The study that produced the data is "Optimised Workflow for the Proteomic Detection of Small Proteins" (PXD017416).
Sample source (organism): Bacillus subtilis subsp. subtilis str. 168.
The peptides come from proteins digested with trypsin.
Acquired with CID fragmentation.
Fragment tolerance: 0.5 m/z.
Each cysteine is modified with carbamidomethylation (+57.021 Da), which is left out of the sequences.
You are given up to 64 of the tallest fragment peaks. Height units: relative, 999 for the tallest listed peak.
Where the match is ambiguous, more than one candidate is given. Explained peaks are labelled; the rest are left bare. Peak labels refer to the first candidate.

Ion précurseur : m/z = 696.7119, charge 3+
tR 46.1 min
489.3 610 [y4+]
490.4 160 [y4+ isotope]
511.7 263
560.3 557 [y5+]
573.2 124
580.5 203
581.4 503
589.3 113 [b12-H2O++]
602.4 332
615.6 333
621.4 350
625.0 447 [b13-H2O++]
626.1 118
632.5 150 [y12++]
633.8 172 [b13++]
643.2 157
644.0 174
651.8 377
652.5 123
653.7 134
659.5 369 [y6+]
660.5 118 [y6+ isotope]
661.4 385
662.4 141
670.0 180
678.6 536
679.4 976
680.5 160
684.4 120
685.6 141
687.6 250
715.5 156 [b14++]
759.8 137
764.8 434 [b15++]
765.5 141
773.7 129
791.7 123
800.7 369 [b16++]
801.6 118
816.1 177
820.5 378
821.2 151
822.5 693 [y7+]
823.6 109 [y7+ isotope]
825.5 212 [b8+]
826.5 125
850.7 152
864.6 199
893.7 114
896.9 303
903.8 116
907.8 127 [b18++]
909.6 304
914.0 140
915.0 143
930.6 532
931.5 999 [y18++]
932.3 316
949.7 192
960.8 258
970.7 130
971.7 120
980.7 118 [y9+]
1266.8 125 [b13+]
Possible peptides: {"IIPIGTETPSVSAYVADVQK": "90%"}
Formula: C94H154N22O31
Calculated mass: 2087.1150 Da
Intensity explained: 36%
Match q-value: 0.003
Protein: UPF0045 protein YqgV (yqgV, P54499)
Protein's organism: Bacillus subtilis
Cleavage: one end was not made by the enzyme